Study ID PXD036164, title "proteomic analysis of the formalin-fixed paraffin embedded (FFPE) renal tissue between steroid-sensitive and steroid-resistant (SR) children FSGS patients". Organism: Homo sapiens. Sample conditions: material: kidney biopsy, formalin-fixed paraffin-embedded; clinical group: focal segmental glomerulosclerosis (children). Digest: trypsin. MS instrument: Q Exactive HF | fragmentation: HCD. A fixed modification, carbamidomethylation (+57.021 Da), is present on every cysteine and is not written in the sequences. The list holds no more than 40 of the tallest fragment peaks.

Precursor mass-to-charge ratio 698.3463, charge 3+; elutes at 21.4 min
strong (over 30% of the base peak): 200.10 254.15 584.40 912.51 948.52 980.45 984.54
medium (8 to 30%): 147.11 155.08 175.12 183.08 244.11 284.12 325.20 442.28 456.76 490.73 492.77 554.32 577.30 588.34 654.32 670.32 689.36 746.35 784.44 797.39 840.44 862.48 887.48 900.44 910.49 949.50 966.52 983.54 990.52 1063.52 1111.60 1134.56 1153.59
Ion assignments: 147.11 -> y1, 155.08 -> b2-H2O, 254.15 -> b3-H2O, 900.44 -> y8, 1063.52 -> y9, 1134.56 -> y10
Candidates:
  ATVVESSEK(fo)AYSEAHEISK (prob. 30%)
Observed mass: 2092.017 Da